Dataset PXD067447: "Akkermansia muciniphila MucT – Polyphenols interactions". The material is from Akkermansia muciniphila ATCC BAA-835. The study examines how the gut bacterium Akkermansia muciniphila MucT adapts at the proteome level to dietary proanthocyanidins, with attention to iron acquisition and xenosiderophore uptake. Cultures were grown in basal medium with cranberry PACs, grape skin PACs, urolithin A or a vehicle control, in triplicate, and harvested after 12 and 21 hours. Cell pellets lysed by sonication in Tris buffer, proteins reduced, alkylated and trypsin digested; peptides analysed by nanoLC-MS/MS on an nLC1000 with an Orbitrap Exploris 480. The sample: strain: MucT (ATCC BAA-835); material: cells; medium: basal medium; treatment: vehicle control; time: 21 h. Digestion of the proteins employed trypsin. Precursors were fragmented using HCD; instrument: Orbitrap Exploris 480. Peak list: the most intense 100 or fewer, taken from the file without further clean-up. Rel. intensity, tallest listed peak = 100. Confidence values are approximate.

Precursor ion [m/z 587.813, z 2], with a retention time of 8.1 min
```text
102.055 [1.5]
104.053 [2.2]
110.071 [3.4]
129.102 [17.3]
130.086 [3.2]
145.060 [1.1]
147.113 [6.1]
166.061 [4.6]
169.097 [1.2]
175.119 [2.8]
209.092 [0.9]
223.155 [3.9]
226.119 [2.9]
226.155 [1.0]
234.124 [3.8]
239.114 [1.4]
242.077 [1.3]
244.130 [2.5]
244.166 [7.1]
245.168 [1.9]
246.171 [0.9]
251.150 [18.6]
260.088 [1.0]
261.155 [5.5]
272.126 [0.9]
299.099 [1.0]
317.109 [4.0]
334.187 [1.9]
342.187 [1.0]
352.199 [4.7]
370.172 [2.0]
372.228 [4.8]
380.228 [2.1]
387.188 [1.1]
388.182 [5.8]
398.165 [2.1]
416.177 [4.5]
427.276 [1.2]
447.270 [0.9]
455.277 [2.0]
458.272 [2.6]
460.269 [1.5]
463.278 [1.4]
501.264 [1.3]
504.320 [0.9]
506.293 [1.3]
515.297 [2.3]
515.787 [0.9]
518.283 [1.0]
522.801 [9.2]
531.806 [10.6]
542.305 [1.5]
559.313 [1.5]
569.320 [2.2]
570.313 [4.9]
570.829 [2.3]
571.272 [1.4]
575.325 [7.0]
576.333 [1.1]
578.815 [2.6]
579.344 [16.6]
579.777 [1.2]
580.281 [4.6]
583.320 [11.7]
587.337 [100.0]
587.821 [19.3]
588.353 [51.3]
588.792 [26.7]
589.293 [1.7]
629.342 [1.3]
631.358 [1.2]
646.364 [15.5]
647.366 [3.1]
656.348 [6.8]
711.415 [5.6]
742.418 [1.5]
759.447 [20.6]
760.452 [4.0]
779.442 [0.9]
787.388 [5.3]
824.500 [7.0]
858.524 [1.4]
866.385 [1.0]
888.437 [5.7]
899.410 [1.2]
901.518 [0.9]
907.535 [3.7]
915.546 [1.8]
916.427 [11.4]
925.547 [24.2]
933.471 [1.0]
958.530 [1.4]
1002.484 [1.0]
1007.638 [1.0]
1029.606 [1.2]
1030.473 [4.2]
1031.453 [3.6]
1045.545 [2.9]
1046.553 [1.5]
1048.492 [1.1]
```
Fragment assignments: 129.102 y1-18, 130.086 y1-17, 145.060 b2, 147.113 y1, 242.077 b3-18, 260.088 b3, 272.126 int DGV, 299.099 b4-18, 317.109 b4, 380.228 y7^2, 388.182 a5, 398.165 b5-18, 416.177 b5, 458.272 y9^2, 515.787 y10^2, 575.325 y5, 576.333 y5+i, 629.342 y6-17, 646.364 y6, 647.366 y6+i, 742.418 y7-17, 759.447 y7, 760.452 y7+i, 858.524 y8
Peptide candidates:
1. GSDGVIAGNRTK (confidence 99%)
Modified residues: none; Formula: C47H83N17O18; Calculated mass: 1173.6102 Da; Bonds covered: 7 of 11; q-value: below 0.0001; From protein: Protein RecA (recA, B2UPW5); Stretches of unproven order: G1-S2, G8-T11
Looks chimeric with: RGQISNMENK (2+), giving 261.155 y2, 342.187 b3, 542.305 b5, 656.348 b6, 787.388 b7, 916.427 b8, 1030.473 b9